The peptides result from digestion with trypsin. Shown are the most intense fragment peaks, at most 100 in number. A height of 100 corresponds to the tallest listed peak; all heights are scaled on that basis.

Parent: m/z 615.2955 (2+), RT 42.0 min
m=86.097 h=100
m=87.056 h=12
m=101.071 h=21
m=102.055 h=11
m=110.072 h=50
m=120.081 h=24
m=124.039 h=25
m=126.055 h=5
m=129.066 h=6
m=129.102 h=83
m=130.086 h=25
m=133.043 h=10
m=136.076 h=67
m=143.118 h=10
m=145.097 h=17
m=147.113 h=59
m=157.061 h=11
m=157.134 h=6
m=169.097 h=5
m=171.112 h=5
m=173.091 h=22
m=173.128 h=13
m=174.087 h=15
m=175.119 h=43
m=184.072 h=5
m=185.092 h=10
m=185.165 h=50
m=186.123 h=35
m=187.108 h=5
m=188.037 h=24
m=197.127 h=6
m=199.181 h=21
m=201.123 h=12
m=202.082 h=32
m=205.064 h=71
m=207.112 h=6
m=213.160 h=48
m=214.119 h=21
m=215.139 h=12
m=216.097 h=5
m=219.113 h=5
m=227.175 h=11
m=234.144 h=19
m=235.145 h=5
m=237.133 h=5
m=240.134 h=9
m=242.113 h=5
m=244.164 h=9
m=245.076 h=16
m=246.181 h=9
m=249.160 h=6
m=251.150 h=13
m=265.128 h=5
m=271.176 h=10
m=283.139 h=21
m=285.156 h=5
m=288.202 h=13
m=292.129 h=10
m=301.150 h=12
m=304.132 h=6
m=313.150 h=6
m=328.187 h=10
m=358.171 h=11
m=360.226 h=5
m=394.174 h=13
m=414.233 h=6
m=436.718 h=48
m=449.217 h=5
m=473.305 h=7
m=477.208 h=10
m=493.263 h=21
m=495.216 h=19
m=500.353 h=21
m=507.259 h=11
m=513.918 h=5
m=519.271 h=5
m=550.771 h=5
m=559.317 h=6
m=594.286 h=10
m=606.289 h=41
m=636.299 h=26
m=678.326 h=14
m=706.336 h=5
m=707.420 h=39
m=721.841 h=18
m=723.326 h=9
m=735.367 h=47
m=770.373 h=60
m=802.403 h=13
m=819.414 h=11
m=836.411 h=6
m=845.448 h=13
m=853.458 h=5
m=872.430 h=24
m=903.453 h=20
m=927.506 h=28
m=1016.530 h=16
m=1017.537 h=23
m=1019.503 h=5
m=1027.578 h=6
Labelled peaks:
147.113 → y1 +K
234.144 → y2 +S
394.174 → y3 +C(cam)
507.259 → y4 +I
636.299 → y5 +E
735.367 → y6 +V
872.430 → y7 +H
436.718 → y7^2
493.263 → y8^2 +I
550.771 → y9^2 +D
245.076 → b2 +ED
495.216 → b4 +IH
594.286 → b5 +V
723.326 → b6 +E
836.411 → b7 +I
129.102 → y1-H2O
130.086 → y1-NH3
477.208 → b4-H2O
102.055 → a1
606.289 → parent-H2O^2
86.097 → L/I immonium
110.072 → H immonium
133.043 → C(cam) immonium
Matches:
1. EDIHVEIC(cam)SK | almost certain
Molecular formula: C51H84N14O19S | Calculated monoisotopic mass: 1228.5758 Da | Mass error: +0.5 ppm | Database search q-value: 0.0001 | Residues whose order the peaks leave open: none